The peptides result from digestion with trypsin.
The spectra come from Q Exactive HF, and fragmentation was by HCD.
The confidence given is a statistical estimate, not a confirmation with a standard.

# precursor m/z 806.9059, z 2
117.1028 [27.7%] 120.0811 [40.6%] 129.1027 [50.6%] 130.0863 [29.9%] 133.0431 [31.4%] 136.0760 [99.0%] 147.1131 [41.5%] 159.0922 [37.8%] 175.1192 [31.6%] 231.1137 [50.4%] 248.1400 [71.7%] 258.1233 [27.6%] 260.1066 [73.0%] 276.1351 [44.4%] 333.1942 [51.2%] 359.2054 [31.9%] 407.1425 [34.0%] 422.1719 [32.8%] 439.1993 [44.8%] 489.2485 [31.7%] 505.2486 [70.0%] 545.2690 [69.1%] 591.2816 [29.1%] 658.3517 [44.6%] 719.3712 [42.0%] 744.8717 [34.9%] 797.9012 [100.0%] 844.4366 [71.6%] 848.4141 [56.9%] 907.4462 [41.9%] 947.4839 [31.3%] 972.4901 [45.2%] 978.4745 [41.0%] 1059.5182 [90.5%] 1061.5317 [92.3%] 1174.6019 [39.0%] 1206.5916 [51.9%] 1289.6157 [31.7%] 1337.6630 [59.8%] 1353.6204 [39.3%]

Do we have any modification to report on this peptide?
Modifications to report: none.

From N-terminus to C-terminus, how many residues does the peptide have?
12 residues in total.

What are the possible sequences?
QFYINVEKEEWK
Confidence: high
Other possibilities: nothing close

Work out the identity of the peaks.
y1 = 147.1131; y2 = 333.1942; y4 = 591.2816; y5 = 719.3712; y6 = 848.4141; y7 = 947.4839; y8 = 1061.5317; y9 = 1174.6019; y10 = 1337.6630; b2 = 276.1351; b3 = 439.1993; y1-18 = 129.1027; y1-17 = 130.0863; b2-18 = 258.1233; b3-17 = 422.1719; a2 = 248.1400; prec-18^2 = 797.9012; immonium F = 120.0811; immonium Y = 136.0760; immonium W = 159.0922